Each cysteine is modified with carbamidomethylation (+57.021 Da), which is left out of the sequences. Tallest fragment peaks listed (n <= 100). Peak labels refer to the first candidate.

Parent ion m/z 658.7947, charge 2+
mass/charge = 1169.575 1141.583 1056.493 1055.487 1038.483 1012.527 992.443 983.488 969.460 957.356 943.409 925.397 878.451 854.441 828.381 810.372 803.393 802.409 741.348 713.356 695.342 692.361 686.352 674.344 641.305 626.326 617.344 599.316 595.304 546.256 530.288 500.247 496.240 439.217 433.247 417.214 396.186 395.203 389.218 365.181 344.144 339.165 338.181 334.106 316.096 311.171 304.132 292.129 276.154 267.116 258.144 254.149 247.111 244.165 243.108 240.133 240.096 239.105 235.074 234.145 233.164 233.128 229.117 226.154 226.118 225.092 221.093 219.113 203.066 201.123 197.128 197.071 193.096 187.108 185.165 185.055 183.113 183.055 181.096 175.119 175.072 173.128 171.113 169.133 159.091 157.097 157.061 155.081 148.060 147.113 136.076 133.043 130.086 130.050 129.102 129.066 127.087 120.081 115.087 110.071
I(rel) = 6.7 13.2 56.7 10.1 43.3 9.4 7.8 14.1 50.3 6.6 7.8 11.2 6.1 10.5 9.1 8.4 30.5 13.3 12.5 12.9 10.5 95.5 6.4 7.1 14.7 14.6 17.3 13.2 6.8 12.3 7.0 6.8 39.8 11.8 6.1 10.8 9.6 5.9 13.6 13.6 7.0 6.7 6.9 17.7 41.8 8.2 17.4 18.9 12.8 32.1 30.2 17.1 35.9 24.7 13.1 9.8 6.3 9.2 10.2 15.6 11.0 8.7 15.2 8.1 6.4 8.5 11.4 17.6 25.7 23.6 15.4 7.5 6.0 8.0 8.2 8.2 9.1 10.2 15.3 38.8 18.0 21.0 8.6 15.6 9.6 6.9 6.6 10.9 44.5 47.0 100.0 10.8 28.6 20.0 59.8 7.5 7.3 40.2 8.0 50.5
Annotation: y1 +K (147.113) | y2 +E (276.154) | y3 +Y (439.217) | y4 +G (496.240) | y5 +V (595.304) | y6 +P (692.361) | y8 +YQ (983.488) | b2 +DS (203.066) | b3 +M (334.106) | y1-H2O (129.102) | y1-NH3 (130.086) | y2-H2O (258.144) | y6-H2O (674.344) | y7-H2O (802.409) | y7-NH3 (803.393) | b2-H2O (185.055) | b3-H2O (316.096) | a2 (175.072) | internal-PVG (254.149) | internal-PVGY (417.214) | internal-PVGYE (546.256) | Imm-Y (136.076)
Matches:
#1 DSMYQPVGYEK, probability 99%
Chemical formula: C58H85N13O20S; Share of listed intensity explained: 36%; Bond coverage: 8 of 10; Protein's organism: Spodoptera frugiperda

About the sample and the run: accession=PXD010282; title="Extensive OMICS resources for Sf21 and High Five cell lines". The study's record names Spodoptera frugiperda and Trichoplusia ni. Protein cleavage by trypsin. Fragments with a clear isotope pattern were recalculated as singly charged ions.